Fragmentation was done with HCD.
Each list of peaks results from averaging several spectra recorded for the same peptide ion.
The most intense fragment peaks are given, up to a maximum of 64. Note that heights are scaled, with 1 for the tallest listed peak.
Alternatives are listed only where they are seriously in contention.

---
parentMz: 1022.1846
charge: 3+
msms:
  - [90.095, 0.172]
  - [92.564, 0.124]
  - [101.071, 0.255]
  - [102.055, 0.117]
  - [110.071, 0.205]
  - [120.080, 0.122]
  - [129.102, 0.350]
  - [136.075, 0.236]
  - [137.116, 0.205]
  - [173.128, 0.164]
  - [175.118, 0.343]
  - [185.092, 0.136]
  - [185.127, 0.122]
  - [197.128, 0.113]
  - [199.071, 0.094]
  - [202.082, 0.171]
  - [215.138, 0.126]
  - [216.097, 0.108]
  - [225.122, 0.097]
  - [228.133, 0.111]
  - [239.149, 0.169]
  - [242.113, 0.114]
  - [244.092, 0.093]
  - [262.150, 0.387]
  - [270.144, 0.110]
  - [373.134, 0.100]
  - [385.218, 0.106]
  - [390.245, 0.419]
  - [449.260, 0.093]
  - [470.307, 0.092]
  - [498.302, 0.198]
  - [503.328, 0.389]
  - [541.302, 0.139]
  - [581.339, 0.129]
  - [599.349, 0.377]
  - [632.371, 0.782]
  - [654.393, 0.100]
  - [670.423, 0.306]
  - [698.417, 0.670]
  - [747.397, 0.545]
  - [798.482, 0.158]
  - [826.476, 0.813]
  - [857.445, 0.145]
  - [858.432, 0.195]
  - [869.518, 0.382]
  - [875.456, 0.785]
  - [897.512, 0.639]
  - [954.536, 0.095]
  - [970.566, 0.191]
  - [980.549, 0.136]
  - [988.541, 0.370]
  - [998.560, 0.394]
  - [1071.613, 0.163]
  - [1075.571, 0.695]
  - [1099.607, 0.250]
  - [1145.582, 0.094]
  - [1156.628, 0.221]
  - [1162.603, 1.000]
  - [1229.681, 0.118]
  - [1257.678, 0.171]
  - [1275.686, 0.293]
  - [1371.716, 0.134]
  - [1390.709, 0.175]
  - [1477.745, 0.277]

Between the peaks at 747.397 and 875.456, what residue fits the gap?
The peaks are 128.059 apart, matching glutamine (Q) with residue mass 128.059.

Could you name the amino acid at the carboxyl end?
It is arginine (R).

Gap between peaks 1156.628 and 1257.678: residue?
The match is threonine (T): gap 101.050, residue mass 101.048.

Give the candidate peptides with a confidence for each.
VRELTVQATTGTNSESDLSSIQDEIKSR
Estimated probability: 99%

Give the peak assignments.
101.071 [imm. Q], 102.055 [imm. E], 120.080 [b2-NH3++], 175.118 [y1+], 197.128 [int(LT-H2O)], 202.082 [int(NS)], 215.138 [int(LT)], 216.097 [int(TN)], 228.133 [int(VQ)], 239.149 [b2-NH3+], 244.092 [int(QD)], 262.150 [y2+], 373.134 [int(QDE)], 385.218 [b3+], 390.245 [y3+], 449.260 [b8++], 470.307 [a4+], 498.302 [b4+], 503.328 [y4+], 541.302 [b10-H2O++], 581.339 [b5-H2O+], 599.349 [b5+], 632.371 [y5+], 670.423 [a6+], 698.417 [b6+], 747.397 [y6+], 798.482 [a7+], 826.476 [b7+], 857.445 [y7-H2O+], 858.432 [y7-NH3+], 869.518 [a8+], 875.456 [y7+], 897.512 [b8+], 970.566 [a9+], 980.549 [b9-H2O+], 988.541 [y8+], 998.560 [b9+], 1071.613 [a10+], 1075.571 [y9+], 1099.607 [b10+], 1145.582 [y10-NH3+], 1156.628 [b11+], 1162.603 [y10+], 1229.681 [a12+], 1257.678 [b12+], 1275.686 [y11+], 1371.716 [b13+], 1390.709 [y12+], 1477.745 [y13+]

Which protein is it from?
Flagellin (fliC, P04949), residues 92 to 119.

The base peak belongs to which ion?
The peak at m/z 1162.603 comes from y10+, that is, the last 10 residues (SSIQDEIKSR), charge 1+.

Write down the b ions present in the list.
b3, b4, b5, b6, b7, b8, b9, b10, b11, b12 and b13.

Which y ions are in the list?
y1, y2, y3, y4, y5, y6, y7, y8, y9, y10, y11, y12 and y13.